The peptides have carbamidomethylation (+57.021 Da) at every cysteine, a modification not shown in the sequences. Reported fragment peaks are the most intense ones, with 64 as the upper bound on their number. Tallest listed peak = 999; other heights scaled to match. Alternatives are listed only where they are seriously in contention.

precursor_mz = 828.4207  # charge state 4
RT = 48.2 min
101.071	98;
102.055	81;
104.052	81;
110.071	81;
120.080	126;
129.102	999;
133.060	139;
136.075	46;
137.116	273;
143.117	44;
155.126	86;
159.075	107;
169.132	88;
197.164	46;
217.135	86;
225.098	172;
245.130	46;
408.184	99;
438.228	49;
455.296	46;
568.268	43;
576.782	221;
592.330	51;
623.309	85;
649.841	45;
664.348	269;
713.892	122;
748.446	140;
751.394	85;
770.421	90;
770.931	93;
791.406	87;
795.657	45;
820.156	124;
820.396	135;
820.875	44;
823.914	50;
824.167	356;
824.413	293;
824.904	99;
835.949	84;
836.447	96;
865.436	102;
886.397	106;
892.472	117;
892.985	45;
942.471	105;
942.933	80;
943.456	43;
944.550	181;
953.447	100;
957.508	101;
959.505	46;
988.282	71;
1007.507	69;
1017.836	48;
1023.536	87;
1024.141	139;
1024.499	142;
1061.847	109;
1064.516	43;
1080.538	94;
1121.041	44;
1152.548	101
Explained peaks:
y1+ +N 133.06
y4+ +FGA 408.18
y6+ +SK 623.31
y7+ +K 751.39
y8+ +N 865.44
y11+ +GTE 1152.55
y11++ 576.78
y15++ 820.88
y16++ +M 886.40
y17++ +L 942.93
y19++ +DK 1064.52
y20++ +I 1121.04
b4+ 455.30
b8+ 942.47
b10++ +KI 592.33
b11++ +D 649.84
b12++ +K 713.89
b13++ +L 770.42
b14++ +M 835.95
y11-NH3++ 568.27
precursor-H2O++++ 823.91
precursor-NH3++++ 824.17
immonium Q 101.07
immonium E 102.06
immonium M 104.05
immonium F 120.08
precursor-NH3++++ isotope 824.41
b14++ isotope 836.45
Top hit: KLNVTEQEKIDKLMIEMDGTENKSKFGAN
Conf.: very likely
Modifications: none
Formula: C141H236N38O49S2
Calculated mass: 3309.6585 Da
Precursor mass error: -1.4 ppm
From protein: Alpha-enolase (ENO1, P06733)
Location: 81-109
Precursor neutral mass: 3309.654 Da
Stretches of unproven order: K1-V4, T5-E8, I15-D18, G19-E21, S24-K25, F26-A28

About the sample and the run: Sample: Homo sapiens. Recorded for this sample: material: cell lysate; method: SILAC, Q Exactive; silac pair: MCF-10A vs MCF-7. The data were collected using HCD fragmentation.